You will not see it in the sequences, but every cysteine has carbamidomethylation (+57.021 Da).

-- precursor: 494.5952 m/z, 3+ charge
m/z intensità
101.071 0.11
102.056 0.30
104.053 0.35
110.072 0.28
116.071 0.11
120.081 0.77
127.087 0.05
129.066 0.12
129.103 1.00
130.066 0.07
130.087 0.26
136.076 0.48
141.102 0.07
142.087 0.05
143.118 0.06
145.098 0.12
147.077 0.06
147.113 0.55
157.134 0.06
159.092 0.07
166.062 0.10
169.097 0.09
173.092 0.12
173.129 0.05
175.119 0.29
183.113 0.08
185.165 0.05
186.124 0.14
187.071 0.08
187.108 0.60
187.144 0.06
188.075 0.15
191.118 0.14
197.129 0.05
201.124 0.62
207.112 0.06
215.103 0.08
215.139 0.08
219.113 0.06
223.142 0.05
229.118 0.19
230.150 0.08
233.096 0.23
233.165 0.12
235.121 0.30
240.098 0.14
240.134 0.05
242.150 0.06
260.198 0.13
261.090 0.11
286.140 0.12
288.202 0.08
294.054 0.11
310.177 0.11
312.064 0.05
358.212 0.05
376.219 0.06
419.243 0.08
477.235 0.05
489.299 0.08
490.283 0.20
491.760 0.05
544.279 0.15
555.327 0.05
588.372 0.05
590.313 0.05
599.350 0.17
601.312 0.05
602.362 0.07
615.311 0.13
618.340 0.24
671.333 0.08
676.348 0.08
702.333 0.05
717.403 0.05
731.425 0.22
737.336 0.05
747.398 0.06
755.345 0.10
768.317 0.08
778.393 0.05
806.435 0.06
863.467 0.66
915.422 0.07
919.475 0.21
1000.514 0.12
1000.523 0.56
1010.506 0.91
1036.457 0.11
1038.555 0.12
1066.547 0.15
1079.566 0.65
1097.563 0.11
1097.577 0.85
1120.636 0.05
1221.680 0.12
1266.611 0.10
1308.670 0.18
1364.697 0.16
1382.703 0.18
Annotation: {"147.11": "y1", "260.20": "y2", "806.44": "y7", "863.47": "y8", "1000.52": "y9", "1097.58": "y10", "1382.70": "y13", "229.12": "b2", "286.14": "b3", "676.35": "b7", "129.10": "y1-H2O", "130.09": "y1-NH3", "491.76": "y9-H2O²⁺", "1079.57": "y10-H2O", "590.31": "y11-NH3²⁺", "618.34": "y12-H2O²⁺", "1364.70": "y13-H2O", "601.31": "b6-H2O", "201.12": "a2", "102.06": "immonium E", "110.07": "immonium H", "159.09": "immonium W"}
Likeliest peptide: VEGVPHGTSWATIK - 99%
Mods: none
Formula: C67H104N18O20
Theoretical neutral mass: 1480.7674 Da
Precursor mass error: -2.5 ppm
Explained intensity: 41%
Bonds covered: 9 of 13
Protein match: RRM domain-containing protein (Tb11.02.4460, Q385A8)
Residues: 272-285
Species: Trypanosoma brucei
Observed mass: 1480.764 Da
Order not shown by the fragments: T8-T12

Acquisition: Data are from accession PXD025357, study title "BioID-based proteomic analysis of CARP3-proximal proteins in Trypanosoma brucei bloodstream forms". Organism: Trypanosoma brucei. The study asks which proteins lie close to the flagellar tip protein CARP3, which is needed for social motility and tsetse fly salivary gland colonization in Trypanosoma brucei. Digestion protease: trypsin. Note that the instrument was Q Exactive. Processing: isotope clusters collapsed and converted to charge 1; other peaks left as measured.